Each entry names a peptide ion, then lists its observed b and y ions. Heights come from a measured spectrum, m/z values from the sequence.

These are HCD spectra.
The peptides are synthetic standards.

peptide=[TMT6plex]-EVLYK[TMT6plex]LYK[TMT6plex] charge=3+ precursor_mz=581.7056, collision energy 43
359.2128 -- 100 (b1+)
376.2757 -- 45 (y1+)
458.2812 -- 73 (b2+)
505.3441 -- 4 (y4++)
539.3391 -- 47 (y2+)
546.3469 -- 16 (b5++)
571.3653 -- 66 (b3+)
586.8758 -- 8 (y5++)
602.8889 -- 6 (b6++)
643.4178 -- 6 (y6++)
652.4232 -- 37 (y3+)
684.4206 -- 2 (b7++)
692.9520 -- 6 (y7++)
734.4286 -- 29 (b4+)
1009.6810 -- 5 (y4+)
1091.6865 -- 1 (b5+)
1172.7444 -- 3 (y5+)
1285.8284 -- 1 (y6+)

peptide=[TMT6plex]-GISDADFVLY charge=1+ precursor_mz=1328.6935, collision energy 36
287.1917 -- 16 (b1+)
400.2757 -- 10 (b2+)
487.3078 -- 6 (b3+)
602.3347 -- 43 (b4+)
673.3718 -- 8 (b5+)
788.3987 -- 100 (b6+)
935.4672 -- 31 (b7+)
1034.5356 -- 11 (b8+)
1147.6196 -- 2 (b9+)

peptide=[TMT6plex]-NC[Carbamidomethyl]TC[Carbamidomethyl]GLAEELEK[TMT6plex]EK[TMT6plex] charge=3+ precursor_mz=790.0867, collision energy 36
344.2131 -- 58 (b1+)
376.2757 -- 100 (y1+)
431.7917 -- 70 (y3++)
496.3130 -- 25 (y4++)
504.2438 -- 44 (b2+)
505.3183 -- 62 (y2+)
552.8551 -- 91 (y5++)
605.2914 -- 29 (b3+)
617.3764 -- 49 (y6++)
681.8976 -- 28 (y7++)
717.4162 -- 52 (y8++)
765.3221 -- 13 (b4+)
802.4690 -- 45 (y10++)
822.3436 -- 61 (b5+)
862.5762 -- 33 (y3+)
882.4843 -- 46 (y11++)
932.4709 -- 41 (b12++)
933.0082 -- 72 (y12++)
935.4276 -- 48 (b6+)
991.6188 -- 31 (y4+)
996.9922 -- 62 (b13++)
1006.4648 -- 66 (b7+)
1013.0235 -- 54 (y13++)
1104.7029 -- 28 (y5+)
1135.5073 -- 48 (b8+)
1233.7455 -- 13 (y6+)
1264.5499 -- 30 (b9+)
1362.7881 -- 26 (y7+)
1433.8252 -- 32 (y8+)
1506.6766 -- 25 (b11+)

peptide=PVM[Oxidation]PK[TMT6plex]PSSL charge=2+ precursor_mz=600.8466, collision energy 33
197.1284 -- 45 (b2+)
219.1339 -- 2 (y2+)
344.1638 -- 71 (b3+)
399.7409 -- 20 (b5++)
403.2187 -- 23 (y4+)
429.2683 -- 8 (y6++)
448.2673 -- 2 (b6++)
491.7833 -- 4 (b7++)
502.7860 -- 27 (y7++)
535.2993 -- 4 (b8++)
552.3203 -- 3 (y8++)
760.4766 -- 6 (y5+)
798.4745 -- 9 (b5+)
857.5294 -- 100 (y6+)
1004.5648 -- 21 (y7+)
1103.6332 -- 2 (y8+)

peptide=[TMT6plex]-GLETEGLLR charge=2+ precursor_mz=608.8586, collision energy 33
175.1190 -- 89 (y1+)
287.1917 -- 13 (b1+)
288.2030 -- 15 (y2+)
400.2757 -- 7 (b2+)
409.2243 -- 8 (y7++)
458.3085 -- 42 (y4+)
529.3184 -- 24 (b3+)
587.3511 -- 32 (y5+)
630.3660 -- 5 (b4+)
688.3988 -- 22 (y6+)
759.4086 -- 33 (b5+)
816.4301 -- 37 (b6+)
817.4414 -- 67 (y7+)
929.5141 -- 29 (b7+)
930.5255 -- 100 (y8+)
1042.5981 -- 13 (b8+)

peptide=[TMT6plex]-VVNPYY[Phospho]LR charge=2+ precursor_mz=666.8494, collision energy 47
175.1190 -- 59 (y1+)
288.2030 -- 10 (y2+)
329.2386 -- 62 (b1+)
428.3070 -- 36 (b2+)
531.2327 -- 6 (y3+)
542.3500 -- 100 (b3+)
639.4027 -- 5 (b4+)
791.3488 -- 21 (y5+)
802.4661 -- 7 (b5+)
905.3917 -- 6 (y6+)
1004.4601 -- 6 (y7+)

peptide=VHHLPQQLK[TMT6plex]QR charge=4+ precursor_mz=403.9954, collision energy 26
175.1190 -- 8 (y1+)
187.6004 -- 1 (b3++)
237.1346 -- 15 (b2+)
238.1345 -- 1 (b6+++)
244.1424 -- 3 (b4++)
292.6688 -- 6 (b5++)
303.1775 -- 1 (y2+)
330.7213 -- 14 (y3++)
356.6981 -- 15 (b6++)
374.1935 -- 57 (b3+)
376.2346 -- 81 (y7+++)
387.2634 -- 42 (y4++)
413.9294 -- 3 (y8+++)
420.7274 -- 5 (b7++)
437.6013 -- 2 (b9+++)
451.2927 -- 100 (y5++)
459.6156 -- 20 (y9+++)
487.2776 -- 27 (b4+)
505.3019 -- 74 (y10+++)
515.3220 -- 47 (y6++)
563.8483 -- 94 (y7++)
584.3303 -- 2 (b5+)
620.3904 -- 22 (y8++)
688.9198 -- 10 (y9++)
712.3889 -- 3 (b6+)

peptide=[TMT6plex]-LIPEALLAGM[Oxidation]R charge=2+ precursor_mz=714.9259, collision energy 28
175.1190 -- 7 (y1+)
343.2543 -- 47 (b1+)
456.3383 -- 100 (b2+)
682.4337 -- 40 (b4+)
973.5135 -- 47 (y9+)
1086.5975 -- 13 (y10+)